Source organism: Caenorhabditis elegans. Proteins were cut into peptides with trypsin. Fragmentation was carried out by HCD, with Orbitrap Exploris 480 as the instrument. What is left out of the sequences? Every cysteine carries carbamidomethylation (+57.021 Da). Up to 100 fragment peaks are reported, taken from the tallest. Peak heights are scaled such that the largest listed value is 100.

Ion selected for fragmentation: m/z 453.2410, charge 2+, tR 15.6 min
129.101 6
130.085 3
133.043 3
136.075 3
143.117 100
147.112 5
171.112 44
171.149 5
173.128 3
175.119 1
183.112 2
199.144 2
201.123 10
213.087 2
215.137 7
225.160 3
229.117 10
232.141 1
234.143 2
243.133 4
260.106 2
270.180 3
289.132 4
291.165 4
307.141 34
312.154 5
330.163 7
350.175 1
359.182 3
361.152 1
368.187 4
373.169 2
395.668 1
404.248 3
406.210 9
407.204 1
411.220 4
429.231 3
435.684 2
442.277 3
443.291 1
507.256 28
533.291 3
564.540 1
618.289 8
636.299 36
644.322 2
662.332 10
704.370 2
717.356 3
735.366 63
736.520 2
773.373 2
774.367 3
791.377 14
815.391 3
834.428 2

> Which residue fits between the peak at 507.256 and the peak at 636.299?
The distance between the peaks is 129.043, which fits the residue mass of glutamate (E), 129.043.

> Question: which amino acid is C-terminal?
Lysine, written K.

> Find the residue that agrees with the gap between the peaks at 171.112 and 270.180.
Observed 99.068, residue mass 99.068, matched to valine (V).

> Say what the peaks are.
147.11 = y1 +K | 307.14 = y2 +C | 406.21 = y3 +V | 507.26 = y4 +T | 636.30 = y5 +E | 735.37 = y6 +V | 368.19 = y6(2+) | 834.43 = y7 +V | 171.11 = b2 +AV | 270.18 = b3 +V | 129.10 = y1-H2O | 130.09 = y1-NH3 | 289.13 = y2-H2O | 618.29 = y5-H2O | 717.36 = y6-H2O | 359.18 = y6-H2O(2+) | 143.12 = a2 | 171.15 = int VV-CO | 173.13 = int TV-CO | 183.11 = int TV-H2O | 199.14 = int VV | 201.12 = int TV | 229.12 = int VE | 260.11 = int VC | 312.15 = int VET-H2O | 330.16 = int VET | 361.15 = int TVC | 429.23 = int VVET | 133.04 = imm. C(cam)

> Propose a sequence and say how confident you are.
AVVETVCK
Assignment confidence: high, 99%

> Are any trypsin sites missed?
There are none.

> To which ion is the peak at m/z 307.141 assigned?
mz=307.141; ion=y2; description=the last 2 residues (CK), charge 1+